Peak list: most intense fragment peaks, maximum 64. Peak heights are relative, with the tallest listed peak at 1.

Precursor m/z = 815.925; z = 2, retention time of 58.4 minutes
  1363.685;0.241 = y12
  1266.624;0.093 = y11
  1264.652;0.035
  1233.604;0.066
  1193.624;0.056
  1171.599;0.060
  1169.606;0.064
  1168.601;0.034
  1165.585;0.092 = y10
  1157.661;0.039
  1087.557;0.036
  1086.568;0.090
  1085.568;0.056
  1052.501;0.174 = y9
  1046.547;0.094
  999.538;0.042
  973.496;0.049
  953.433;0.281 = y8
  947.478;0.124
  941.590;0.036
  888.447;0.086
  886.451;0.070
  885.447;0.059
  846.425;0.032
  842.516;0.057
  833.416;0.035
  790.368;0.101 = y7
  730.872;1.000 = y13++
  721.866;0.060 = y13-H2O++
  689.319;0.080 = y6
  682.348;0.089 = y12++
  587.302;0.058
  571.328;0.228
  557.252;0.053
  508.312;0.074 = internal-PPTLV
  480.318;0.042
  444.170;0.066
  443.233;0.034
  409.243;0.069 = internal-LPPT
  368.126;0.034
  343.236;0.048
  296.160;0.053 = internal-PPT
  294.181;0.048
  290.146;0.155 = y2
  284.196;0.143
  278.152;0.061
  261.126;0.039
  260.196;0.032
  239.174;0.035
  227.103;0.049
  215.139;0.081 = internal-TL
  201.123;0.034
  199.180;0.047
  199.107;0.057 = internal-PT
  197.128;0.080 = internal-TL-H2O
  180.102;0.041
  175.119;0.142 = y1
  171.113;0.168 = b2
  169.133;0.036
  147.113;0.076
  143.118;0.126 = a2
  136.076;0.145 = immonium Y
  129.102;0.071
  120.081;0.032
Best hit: GLPPTLVYTGLNDDR
Match probability: 99%
Modified residues: none | Chemical formula: C72H115N19O24 | Bond coverage: 10 of 14 | Neutral mass: 1629.835 Da | Order not fixed by the main ion series: G1-L2, G10-D13
Likely co-fragmented peptide: VALIM[+15.9949]SLANEPPVMK, charge 2, m/z 814.94; its peaks: y1 147.113, y2 278.152, b3 284.196, y5 571.328, y8 885.447, y10 1085.568

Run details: Recorded for this sample: organism: Metallosphaera javensis; material: whole cells; treatment: none (host monoculture). Proteolytic enzyme: trypsin. Instrument and fragmentation method: Orbitrap Exploris 480, HCD.